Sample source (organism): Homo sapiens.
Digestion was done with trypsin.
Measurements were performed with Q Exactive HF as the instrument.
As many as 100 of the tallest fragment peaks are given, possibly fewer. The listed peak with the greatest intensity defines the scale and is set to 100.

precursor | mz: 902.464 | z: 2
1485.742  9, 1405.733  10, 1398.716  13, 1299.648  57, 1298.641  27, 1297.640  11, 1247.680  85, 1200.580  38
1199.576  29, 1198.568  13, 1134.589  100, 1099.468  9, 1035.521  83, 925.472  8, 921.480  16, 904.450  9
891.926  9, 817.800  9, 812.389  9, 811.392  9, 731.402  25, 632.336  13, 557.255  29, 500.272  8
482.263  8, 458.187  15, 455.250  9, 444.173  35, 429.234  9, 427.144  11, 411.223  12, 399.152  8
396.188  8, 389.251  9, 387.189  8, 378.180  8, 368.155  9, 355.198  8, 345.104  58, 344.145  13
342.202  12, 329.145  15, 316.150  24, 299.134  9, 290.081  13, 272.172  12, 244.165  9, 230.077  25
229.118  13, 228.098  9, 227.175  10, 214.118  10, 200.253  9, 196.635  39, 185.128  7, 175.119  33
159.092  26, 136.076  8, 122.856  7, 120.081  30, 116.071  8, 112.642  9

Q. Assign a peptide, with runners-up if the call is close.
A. VNDDIIVNW[Trp->Kynurenin]VNETLR 0.90

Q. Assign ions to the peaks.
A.
- 175.119: y1
- 389.251: y3
- 632.336: y5
- 731.402: y6
- 921.480: y7
- 1035.521: y8
- 1134.589: y9
- 1247.680: y10
- 214.118: b2
- 329.145: b3
- 444.173: b4
- 557.255: b5
- 904.450: y7-NH3
- 427.144: b4-NH3
- 227.175: int II
- 229.118: int DI
- 230.077: int ND
- 342.202: int DII
- 344.145: int DDI
- 345.104: int NDD
- 458.187: int NDDI
- 159.092: imm(W)

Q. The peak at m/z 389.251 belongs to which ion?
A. m/z 389.251: y3, the last 3 residues (TLR), charge 1+.

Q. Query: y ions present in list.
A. y1, y3, y5, y6, y7, y8, y9 and y10.

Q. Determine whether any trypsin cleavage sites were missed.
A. None.